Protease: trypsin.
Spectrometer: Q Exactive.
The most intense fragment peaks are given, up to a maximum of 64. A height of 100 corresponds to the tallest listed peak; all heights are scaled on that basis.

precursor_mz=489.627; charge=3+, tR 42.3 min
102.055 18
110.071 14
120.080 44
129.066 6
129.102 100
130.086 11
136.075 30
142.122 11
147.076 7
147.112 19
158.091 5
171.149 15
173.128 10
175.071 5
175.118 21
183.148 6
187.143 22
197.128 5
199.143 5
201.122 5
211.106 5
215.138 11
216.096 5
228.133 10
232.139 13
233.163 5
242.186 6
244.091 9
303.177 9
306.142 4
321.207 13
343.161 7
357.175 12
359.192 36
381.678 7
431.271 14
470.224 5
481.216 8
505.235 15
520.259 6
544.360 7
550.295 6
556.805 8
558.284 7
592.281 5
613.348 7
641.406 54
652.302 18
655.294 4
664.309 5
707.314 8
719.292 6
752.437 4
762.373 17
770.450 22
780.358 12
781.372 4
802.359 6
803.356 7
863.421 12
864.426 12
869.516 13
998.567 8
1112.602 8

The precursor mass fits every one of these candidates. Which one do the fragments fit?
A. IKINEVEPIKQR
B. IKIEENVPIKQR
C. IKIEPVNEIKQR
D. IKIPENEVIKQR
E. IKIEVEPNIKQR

Best fit: A
The b and y ion matches total 13 for A, 10 for B, 8 for C, 8 for D and 8 for E.

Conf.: very high, 99%
Fragment annotation: 102.055 -> Imm-E | 158.091 -> y1-NH3 | 175.118 -> y1 | 242.186 -> b2 | 303.177 -> y2 | 321.207 -> y5^2 | 343.161 -> int NEV | 357.175 -> int INE | 431.271 -> y3 | 544.360 -> y4 | 556.805 -> y9^2 | 613.348 -> y10^2 | 641.406 -> y5 | 752.437 -> y6-H2O | 770.450 -> y6 | 869.516 -> y7 | 998.567 -> y8 | 1112.602 -> y9